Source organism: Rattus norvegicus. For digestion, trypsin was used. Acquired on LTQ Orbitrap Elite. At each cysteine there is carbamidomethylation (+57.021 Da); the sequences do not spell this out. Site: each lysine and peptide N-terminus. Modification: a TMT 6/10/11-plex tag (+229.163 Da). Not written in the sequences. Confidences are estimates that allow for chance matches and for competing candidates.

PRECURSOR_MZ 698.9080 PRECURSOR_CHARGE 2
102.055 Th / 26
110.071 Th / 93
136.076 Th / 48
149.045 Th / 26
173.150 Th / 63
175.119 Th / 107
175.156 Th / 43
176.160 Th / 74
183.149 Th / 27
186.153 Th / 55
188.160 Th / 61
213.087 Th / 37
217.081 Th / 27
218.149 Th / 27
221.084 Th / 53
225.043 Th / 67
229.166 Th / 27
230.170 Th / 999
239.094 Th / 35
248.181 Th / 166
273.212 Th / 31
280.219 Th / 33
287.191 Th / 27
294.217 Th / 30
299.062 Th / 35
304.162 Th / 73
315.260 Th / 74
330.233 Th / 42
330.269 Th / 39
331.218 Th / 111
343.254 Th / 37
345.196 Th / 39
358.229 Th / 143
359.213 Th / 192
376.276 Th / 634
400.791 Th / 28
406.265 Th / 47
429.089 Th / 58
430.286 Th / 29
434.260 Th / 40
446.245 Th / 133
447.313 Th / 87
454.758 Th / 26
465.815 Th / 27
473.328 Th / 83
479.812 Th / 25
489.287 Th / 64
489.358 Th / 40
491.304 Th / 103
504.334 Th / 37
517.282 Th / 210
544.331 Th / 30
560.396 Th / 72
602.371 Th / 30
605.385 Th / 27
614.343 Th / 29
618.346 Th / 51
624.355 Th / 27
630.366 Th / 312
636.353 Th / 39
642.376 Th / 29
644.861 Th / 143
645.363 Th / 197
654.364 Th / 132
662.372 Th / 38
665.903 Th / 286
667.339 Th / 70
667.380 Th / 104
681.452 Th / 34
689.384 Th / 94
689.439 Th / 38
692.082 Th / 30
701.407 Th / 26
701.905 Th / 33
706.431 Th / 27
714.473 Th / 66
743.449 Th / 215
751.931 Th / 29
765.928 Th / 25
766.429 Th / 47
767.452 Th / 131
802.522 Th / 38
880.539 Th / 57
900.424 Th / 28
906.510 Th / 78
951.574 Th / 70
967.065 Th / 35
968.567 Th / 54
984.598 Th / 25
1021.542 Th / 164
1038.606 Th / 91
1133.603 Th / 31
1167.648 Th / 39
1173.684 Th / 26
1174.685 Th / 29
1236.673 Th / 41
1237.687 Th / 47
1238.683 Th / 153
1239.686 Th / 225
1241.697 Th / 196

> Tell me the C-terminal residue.
It is lysine (K).

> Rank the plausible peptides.
ESALLYDK
Estimated probability: 99%
Runners-up: n/a

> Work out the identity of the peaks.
[(102.055, "Imm-E"), (136.076, "Imm-Y"), (230.170, "cleaved tag"), (331.218, "a1"), (359.213, "b1"), (376.276, "y1"), (446.245, "b2"), (489.287, "a3"), (491.304, "y2"), (517.282, "b3"), (602.371, "a4"), (630.366, "b4"), (636.353, "y3-H2O"), (654.364, "y3"), (743.449, "b5"), (767.452, "y4"), (880.539, "y5"), (906.510, "b6"), (951.574, "y6"), (1021.542, "b7"), (1038.606, "y7")]